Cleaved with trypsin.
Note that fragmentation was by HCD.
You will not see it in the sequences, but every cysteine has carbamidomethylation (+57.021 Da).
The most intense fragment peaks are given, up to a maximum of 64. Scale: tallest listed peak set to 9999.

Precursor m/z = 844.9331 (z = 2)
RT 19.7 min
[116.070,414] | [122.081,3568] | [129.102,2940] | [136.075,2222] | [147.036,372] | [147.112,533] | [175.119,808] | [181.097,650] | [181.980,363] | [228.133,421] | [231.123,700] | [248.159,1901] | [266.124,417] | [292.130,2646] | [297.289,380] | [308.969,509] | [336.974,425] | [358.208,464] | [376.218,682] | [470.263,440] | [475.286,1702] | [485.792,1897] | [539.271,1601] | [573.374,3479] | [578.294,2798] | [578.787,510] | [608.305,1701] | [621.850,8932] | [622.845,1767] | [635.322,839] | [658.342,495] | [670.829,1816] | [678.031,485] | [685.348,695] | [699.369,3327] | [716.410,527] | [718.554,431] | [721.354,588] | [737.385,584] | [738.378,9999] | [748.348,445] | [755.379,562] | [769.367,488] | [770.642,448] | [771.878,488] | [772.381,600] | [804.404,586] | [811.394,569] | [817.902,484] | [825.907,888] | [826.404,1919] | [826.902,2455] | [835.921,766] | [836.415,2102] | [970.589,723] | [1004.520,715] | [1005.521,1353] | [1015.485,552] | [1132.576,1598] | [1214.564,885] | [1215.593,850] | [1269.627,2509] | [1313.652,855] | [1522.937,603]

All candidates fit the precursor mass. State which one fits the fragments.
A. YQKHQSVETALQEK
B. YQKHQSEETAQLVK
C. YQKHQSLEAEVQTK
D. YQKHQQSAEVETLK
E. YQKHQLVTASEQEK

Choose C, YQKHQSLEAEVQTK.

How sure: 0.99
Assignments:
129.102 → y1-18
136.075 → Imm-Y
147.112 → y1
248.159 → y2
292.130 → b2
358.208 → y3-18
376.218 → y3
475.286 → y4
539.271 → b4-18
635.322 → y11^2+
658.342 → y6-17
685.348 → b5
699.369 → y12^2+
721.354 → b12^2+
771.878 → b13^2+
772.381 → b6
804.404 → y7
835.921 → prec-18^2+
836.415 → prec-17^2+
1004.520 → y9
1132.576 → y10
1214.564 → b10
1269.627 → y11
1313.652 → b11